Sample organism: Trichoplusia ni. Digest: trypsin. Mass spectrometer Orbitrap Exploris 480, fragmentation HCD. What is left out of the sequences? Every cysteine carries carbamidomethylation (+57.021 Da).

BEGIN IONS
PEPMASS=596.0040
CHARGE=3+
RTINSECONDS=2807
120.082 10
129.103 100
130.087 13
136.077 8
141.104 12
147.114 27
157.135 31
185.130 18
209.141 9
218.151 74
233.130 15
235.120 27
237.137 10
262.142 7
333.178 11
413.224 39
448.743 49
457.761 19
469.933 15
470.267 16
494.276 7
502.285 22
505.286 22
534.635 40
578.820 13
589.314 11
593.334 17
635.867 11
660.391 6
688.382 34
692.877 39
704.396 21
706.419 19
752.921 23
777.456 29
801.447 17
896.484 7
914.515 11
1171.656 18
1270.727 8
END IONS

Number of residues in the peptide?
The peptide is 17 residues long.

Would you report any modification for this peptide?
No modifications to list.

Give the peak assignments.
mz,ion
147.114,y1
218.151,y2
333.178,y3
593.334,y5
706.419,y6
777.456,y7
914.515,y8
457.761,y8++
1171.656,y11
1270.727,y12
635.867,y12++
704.396,y13++
752.921,y14++
502.285,y14+++
801.447,y15++
534.635,y15+++
185.130,b2
505.286,b10++
129.103,y1-H2O
130.087,y1-NH3
157.135,a2
209.141,internal HV-CO
235.120,internal PH
237.137,internal HV
589.314,internal PPHVSA
120.082,F immonium

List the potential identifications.
IAPPHVSAVHALFLDAK
Estimated confidence: secure, 99%